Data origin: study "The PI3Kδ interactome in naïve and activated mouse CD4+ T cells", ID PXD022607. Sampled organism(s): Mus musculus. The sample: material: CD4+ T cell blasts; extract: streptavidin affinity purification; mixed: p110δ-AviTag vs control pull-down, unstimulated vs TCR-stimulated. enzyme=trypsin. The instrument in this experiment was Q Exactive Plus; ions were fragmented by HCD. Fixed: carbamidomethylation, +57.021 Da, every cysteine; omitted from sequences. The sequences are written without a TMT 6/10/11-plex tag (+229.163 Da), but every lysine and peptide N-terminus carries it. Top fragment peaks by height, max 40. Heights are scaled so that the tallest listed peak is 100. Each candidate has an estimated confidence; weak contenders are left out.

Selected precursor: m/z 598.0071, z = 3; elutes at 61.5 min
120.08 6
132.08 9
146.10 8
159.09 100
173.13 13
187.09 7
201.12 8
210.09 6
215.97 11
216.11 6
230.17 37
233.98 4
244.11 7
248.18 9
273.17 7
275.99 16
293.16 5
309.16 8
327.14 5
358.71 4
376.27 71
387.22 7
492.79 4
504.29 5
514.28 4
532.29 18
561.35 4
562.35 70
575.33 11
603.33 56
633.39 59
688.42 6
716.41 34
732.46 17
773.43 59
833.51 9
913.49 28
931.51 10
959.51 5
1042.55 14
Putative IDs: {"GSGTALGWTVAWK": "99%"}
Modified residues: only the fixed ones | Chemical formula: C78[13C]8H132N18[15N]2O21 | Precursor error: -5.0 ppm | Intensity explained: 82% | Bonds covered: 9 of 12 | Protein: Streptavidin (P22629) | Location: 92-104 | Specificity: one end was not made by the enzyme | Order taken from the database: G1-T4
Peak identities:
y1 376.27
y2 562.35
y3 633.39
y4 732.46
y5 833.51
b4 532.29
b5 603.33
b6 716.41
b7 773.43
b8 959.51
y2-NH3++ 273.17
b4-H2O 514.28
b9-H2O 1042.55
a4 504.29
a5 575.33
a6 688.42
a8 931.51
int TV-CO 173.13
int TV 201.12
int GW-CO 216.11
int GW 244.11
imm W 159.09
tag ion 230.17